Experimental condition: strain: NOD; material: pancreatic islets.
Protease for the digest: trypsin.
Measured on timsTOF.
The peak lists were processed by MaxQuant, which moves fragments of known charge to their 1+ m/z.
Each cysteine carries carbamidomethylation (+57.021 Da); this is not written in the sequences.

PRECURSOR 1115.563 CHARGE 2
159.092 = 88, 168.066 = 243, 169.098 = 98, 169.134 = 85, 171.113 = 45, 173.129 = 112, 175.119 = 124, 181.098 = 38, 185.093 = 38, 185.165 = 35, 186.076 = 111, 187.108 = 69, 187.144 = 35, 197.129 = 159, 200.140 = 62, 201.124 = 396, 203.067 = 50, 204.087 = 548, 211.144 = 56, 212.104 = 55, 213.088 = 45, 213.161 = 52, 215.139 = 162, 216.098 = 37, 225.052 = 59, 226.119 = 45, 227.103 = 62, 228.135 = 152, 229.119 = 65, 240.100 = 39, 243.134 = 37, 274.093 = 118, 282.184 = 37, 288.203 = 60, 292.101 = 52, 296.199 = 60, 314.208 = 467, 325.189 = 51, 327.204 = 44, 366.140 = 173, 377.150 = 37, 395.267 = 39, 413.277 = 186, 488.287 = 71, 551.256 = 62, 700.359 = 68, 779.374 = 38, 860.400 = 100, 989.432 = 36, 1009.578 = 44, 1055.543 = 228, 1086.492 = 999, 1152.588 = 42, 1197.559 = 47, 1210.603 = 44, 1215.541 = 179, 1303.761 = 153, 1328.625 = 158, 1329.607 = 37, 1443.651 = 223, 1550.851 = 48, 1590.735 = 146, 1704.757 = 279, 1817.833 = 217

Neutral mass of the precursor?
Neutral mass: 2229.111 Da; formula: (m/z − 1.00728) × 2.

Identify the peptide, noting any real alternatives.
SLLVINFDLEPECPDAELR (0.90)

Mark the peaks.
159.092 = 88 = ?, 168.066 = 243 = ?, 169.098 = 98 = ?, 169.134 = 85 = ?, 171.113 = 45 = ?, 173.129 = 112 = a2, 175.119 = 124 = y1, 181.098 = 38 = ?, 185.093 = 38 = PD-CO internal, 185.165 = 35 = LV-CO internal, 186.076 = 111 = ?, 187.108 = 69 = ?, 187.144 = 35 = ?, 197.129 = 159 = ?, 200.140 = 62 = IN-CO internal, 201.124 = 396 = b2, 203.067 = 50 = ?, 204.087 = 548 = ?, 211.144 = 56 = ?, 212.104 = 55 = ?, 213.088 = 45 = PD internal, 213.161 = 52 = LV internal, 215.139 = 162 = LE-CO internal, 216.098 = 37 = ?, 225.052 = 59 = ?, 226.119 = 45 = ?, 227.103 = 62 = EP internal, 228.135 = 152 = IN internal, 229.119 = 65 = DL internal, 240.100 = 39 = ?, 243.134 = 37 = LE internal, 274.093 = 118 = ?, 282.184 = 37 = ?, 288.203 = 60 = y2, 292.101 = 52 = ?, 296.199 = 60 = b3-H2O, 314.208 = 467 = b3, 325.189 = 51 = ?, 327.204 = 44 = VIN internal, 366.140 = 173 = ?, 377.150 = 37 = NFD internal, 395.267 = 39 = b4-H2O, 413.277 = 186 = b4, 488.287 = 71 = y4, 551.256 = 62 = ?, 700.359 = 68 = y6, 779.374 = 38 = ?, 860.400 = 100 = y7, 989.432 = 36 = y8, 1009.578 = 44 = ?, 1055.543 = 228 = ?, 1086.492 = 999 = y9, 1152.588 = 42 = ?, 1197.559 = 47 = ?, 1210.603 = 44 = ?, 1215.541 = 179 = y10, 1303.761 = 153 = ?, 1328.625 = 158 = y11, 1329.607 = 37 = ?, 1443.651 = 223 = y12, 1550.851 = 48 = ?, 1590.735 = 146 = y13, 1704.757 = 279 = y14, 1817.833 = 217 = y15

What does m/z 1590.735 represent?
The peak at m/z 1590.735 is assigned to y13, which represents the last 13 residues (FDLEPECPDAELR), charge 1+.

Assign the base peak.
The ion y9 accounts for m/z 1086.492: the last 9 residues (PECPDAELR), charge 1+.